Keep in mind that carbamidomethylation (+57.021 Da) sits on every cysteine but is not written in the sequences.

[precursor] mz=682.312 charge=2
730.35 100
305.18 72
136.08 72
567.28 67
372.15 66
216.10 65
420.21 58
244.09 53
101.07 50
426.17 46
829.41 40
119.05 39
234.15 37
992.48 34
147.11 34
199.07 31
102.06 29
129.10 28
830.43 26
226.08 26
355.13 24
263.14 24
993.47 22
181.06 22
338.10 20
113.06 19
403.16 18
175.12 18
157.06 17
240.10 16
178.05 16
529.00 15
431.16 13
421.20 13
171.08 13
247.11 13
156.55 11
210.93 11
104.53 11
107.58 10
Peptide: NEQYVYFDASK (99%)
Mods: none | Calculated monoisotopic mass: 1362.6092 Da | Bond coverage: 9 of 10 | Taxon: Streptococcus pneumoniae | Observed mass: 1362.609 Da
Ions assigned:
  101.07 Q immonium
  102.06 E immonium
  129.10 y1-H2O
  136.08 Y immonium
  147.11 y1
  216.10 a2
  226.08 b2-H2O
  234.15 y2
  244.09 b2
  263.14 internal YV
  305.18 y3
  355.13 b3-NH3
  372.15 b3
  420.21 y4
  567.28 y5
  730.35 y6
  829.41 y7
  992.48 y8

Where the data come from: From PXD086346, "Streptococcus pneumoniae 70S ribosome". Origin (species): Streptococcus pneumoniae TIGR4. Proteins were digested with trypsin. Acquisition instrument: Q Exactive HF.